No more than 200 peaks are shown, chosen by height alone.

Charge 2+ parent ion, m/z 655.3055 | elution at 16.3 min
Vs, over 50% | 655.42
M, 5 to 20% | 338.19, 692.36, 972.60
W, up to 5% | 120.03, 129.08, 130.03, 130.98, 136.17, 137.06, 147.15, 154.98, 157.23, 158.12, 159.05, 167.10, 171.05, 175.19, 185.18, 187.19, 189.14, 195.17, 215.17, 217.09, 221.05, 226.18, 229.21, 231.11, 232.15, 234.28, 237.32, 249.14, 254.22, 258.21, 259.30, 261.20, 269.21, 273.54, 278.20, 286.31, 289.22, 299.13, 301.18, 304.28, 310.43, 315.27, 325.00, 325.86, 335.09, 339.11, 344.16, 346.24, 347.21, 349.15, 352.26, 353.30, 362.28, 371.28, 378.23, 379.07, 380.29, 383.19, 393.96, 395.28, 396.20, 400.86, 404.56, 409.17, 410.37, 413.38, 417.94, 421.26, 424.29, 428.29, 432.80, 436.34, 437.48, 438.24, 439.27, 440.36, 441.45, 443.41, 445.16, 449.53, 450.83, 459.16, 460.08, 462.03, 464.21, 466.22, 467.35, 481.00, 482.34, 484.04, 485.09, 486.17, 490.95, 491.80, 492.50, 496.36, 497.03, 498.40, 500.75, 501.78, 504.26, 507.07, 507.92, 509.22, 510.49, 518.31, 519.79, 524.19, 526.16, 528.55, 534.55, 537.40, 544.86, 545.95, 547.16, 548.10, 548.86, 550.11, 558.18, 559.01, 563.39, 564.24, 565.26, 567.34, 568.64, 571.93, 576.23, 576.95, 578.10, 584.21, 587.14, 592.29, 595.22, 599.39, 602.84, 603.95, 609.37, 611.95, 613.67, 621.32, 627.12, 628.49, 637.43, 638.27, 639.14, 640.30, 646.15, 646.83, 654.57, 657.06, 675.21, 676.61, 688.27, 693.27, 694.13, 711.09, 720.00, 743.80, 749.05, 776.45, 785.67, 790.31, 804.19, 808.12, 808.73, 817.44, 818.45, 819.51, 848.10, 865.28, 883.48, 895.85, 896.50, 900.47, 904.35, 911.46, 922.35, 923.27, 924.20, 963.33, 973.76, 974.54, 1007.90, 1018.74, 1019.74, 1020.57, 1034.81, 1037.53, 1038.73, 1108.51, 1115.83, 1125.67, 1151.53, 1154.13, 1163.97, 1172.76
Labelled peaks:
| m/z | ion |
|---|---|
| 175.19 | y1 +R |
| 289.22 | y3 +GG |
| 445.16 | y5 +GV |
| 817.44 | y8 +AWD |
| 1115.83 | y12 |
| 1172.76 | y13 +G |
| 195.17 | b2 +HG |
| 349.15 | b4 +PG |
| 865.28 | b9 |
| 922.35 | b10 +G |
| 157.23 | y1-H2O |
| 167.10 | a2 |
| 378.23 | a5 |
| 159.05 | imm. W |
| 818.45 | y8 iso1 |
Best hit: HGPGGSAWDGVGGR - 99%
Modified residues: none
Elemental formula: C55H80N20O18
Monoisotopic mass: 1308.5959 Da
Mass error: +0.4 ppm
From protein: Regulator of G-protein signaling 12 (RGS12, O14924)
Location: 450-463
Species: Homo sapiens
Observed mass: 1308.596 Da
Order taken from the database: P3-G4, G5-S6, A7-D9

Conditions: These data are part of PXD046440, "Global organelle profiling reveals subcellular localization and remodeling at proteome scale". The study covers Homo sapiens and Human coronavirus OC43. Sample conditions: strain: HEK293; material: cells. The protein sample was treated with trypsin for digestion. The measurements used Orbitrap Fusion Lumos as the mass spectrometer and HCD for fragmentation. Fragments were measured at unit resolution, so match them within 0.5 m/z.